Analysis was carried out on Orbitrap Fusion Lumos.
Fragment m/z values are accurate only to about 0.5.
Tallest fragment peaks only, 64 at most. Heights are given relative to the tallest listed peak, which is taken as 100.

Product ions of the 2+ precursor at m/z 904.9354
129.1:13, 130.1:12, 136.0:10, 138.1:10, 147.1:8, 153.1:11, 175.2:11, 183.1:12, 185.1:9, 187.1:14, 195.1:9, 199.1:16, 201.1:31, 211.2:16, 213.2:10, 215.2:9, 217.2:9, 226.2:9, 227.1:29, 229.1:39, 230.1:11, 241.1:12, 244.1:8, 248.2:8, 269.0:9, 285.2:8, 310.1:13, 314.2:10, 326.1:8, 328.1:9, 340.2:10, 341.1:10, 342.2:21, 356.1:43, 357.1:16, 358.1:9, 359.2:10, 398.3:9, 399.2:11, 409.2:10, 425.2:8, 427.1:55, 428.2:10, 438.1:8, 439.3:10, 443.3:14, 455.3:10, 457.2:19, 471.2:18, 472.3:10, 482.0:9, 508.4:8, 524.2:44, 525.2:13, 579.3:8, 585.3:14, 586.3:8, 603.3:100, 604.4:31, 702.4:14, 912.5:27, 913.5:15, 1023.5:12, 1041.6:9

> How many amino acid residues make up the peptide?
The peptide has 16 residues.

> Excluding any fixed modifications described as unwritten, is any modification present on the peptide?
Yep: ammonia loss on the N-terminus.

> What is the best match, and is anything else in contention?
  (-nh3)-QEDAPMIEPLVPEETK (0.99)

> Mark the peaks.
| m/z | ion |
|---|---|
| 129.1 | y1-H2O |
| 147.1 | y1 |
| 213.2 | a2 |
| 241.1 | b2 |
| 248.2 | y2 |
| 328.1 | a3 |
| 356.1 | b3 |
| 359.2 | y3-H2O |
| 399.2 | a4 |
| 409.2 | b4-H2O |
| 427.1 | b4 |
| 428.2 | b4 isotope |
| 524.2 | b5 |
| 525.2 | b5 isotope |
| 585.3 | y5-H2O |
| 603.3 | y5 |
| 604.4 | y5 isotope |
| 702.4 | y6 |
| 912.5 | y8 |
| 913.5 | y8 isotope |
| 1023.5 | y9-H2O |
| 1041.6 | y9 |

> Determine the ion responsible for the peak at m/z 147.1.
mz=147.1; ion=y1; description=the last residue (K), charge 1+

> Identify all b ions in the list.
b2, b3, b4 and b5.

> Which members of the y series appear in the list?
y1, y2, y5, y6, y8 and y9.